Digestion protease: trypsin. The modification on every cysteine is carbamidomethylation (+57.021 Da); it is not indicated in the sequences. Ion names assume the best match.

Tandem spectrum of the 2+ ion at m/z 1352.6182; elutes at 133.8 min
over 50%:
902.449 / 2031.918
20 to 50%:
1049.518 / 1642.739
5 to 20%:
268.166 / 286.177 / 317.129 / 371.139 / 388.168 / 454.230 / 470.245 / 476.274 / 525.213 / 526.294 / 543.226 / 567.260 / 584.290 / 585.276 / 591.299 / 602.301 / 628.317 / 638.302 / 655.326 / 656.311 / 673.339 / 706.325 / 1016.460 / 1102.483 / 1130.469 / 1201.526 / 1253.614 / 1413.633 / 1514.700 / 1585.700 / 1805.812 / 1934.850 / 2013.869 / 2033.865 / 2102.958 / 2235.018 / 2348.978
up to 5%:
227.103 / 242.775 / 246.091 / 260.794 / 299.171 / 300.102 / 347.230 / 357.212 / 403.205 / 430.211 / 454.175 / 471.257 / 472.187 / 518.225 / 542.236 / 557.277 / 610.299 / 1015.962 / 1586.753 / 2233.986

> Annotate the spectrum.
347.23 is y3; 476.27 is y4; 591.30 is y5; 706.33 is y6; 902.45 is y8; 1049.52 is y9; 1253.61 is y11; 1413.63 is y12; 1514.70 is y13; 1585.70 is y14; 1642.74 is y15; 1805.81 is y16; 1934.85 is y17; 2031.92 is y18; 1016.46 is y18^2; 2102.96 is y19; 2233.99 is y20; 286.18 is b3; 357.21 is b4; 471.26 is b5; 602.30 is b6; 673.34 is b7; 2013.87 is y18-H2O; 1201.53 is y22-NH3^2; 268.17 is b3-H2O; 454.23 is b5-NH3; 584.29 is b6-H2O; 585.28 is b6-NH3; 655.33 is b7-H2O; 656.31 is b7-NH3; 1102.48 is b11-NH3; 227.10 is int. PE; 246.09 is int. NM; 299.17 is int. IAN; 317.13 is int. ANM; 388.17 is int. ANMA; 430.21 is int. IANM; 518.23 is int. PEYGA

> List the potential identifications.
ATIANMAPEYGATCGFFPVDDESLK, 99%

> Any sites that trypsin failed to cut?
No site was missed.